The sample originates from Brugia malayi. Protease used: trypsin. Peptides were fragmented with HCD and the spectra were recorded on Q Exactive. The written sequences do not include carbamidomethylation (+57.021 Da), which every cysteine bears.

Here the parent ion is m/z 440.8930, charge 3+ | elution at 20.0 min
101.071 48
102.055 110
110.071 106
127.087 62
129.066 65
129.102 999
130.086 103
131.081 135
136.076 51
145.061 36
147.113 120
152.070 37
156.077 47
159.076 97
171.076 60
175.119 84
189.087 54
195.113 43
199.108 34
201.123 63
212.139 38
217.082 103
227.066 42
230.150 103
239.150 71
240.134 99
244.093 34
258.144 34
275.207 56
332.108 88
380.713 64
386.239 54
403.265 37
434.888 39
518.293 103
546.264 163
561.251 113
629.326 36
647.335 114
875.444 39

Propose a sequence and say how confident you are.
TKTDDLEDQKK (99%)

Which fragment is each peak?
| m/z | ion |
|---|---|
| 101.071 | imm. Q |
| 102.055 | imm. E |
| 129.102 | y(1)-H2O |
| 130.086 | y(1)-NH3 |
| 147.113 | y(1) |
| 212.139 | b(2)-H2O |
| 230.150 | b(2) |
| 275.207 | y(2) |
| 332.108 | internal TDD |
| 380.713 | y(6)(2+) |
| 386.239 | y(3)-NH3 |
| 403.265 | y(3) |
| 434.888 | p-H2O(3+) |
| 518.293 | y(4) |
| 546.264 | y(9)(2+) |
| 561.251 | b(5) |
| 629.326 | y(5)-H2O |
| 647.335 | y(5) |
| 875.444 | y(7) |

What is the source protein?
Uncharacterized protein (Bm11073, A0A4E9FP93), residues 133 to 143 (other genes whose proteins hold it: 1).